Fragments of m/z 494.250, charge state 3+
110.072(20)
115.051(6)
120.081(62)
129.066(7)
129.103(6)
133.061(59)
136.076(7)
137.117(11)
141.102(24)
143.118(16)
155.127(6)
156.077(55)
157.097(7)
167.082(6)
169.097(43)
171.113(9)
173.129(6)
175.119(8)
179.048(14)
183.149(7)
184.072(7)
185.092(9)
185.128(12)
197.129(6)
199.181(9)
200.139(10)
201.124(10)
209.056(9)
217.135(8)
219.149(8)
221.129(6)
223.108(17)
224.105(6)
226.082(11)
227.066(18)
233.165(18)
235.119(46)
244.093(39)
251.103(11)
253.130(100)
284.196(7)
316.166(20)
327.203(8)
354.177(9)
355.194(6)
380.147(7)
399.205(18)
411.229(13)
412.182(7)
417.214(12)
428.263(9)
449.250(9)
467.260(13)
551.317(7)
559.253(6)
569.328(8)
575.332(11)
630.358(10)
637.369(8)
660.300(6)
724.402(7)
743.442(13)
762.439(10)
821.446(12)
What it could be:
- DQPAFTPSGILTPH	0.90
Modifications: none | Backbone bonds with an ion: 10 of 13 | From protein: 5'-3' exoribonuclease 2 (XRN2, Q9H0D6) | Position in protein: 428-441 | Stretches of unproven order: D1-Q2, P3-A4, G9-I10
Assignments: 156.077 (y1), 253.130 (y2), 354.177 (y3), 467.260 (y4), 637.369 (y6), 724.402 (y7), 821.446 (y8), 411.229 (y8 2+), 244.093 (b2), 412.182 (b4), 559.253 (b5), 660.300 (b6), 235.119 (y2-H2O), 449.250 (y4-H2O), 226.082 (b2-H2O), 227.066 (b2-NH3), 141.102 (internal-PA-CO), 143.118 (internal-GI-CO), 157.097 (internal-PS-CO), 167.082 (internal-PS-H2O), 169.097 (internal-PA), 171.113 (internal-GI), 185.092 (internal-PS), 284.196 (internal-GIL), 316.166 (internal-PAF), 417.214 (internal-PAFT), 569.328 (internal-PSGILT), 110.072 (immonium H), 120.081 (immonium F)

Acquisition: Material from Homo sapiens was analysed. Sample conditions: material: formalin-fixed paraffin-embedded tumor tissue; clinical group: diffuse large B-cell lymphoma; mixed: patient tumor and super-SILAC cell line standard; extract: tryptic peptides, strong anion exchange fractionation. For these spectra the fragmentation method was HCD.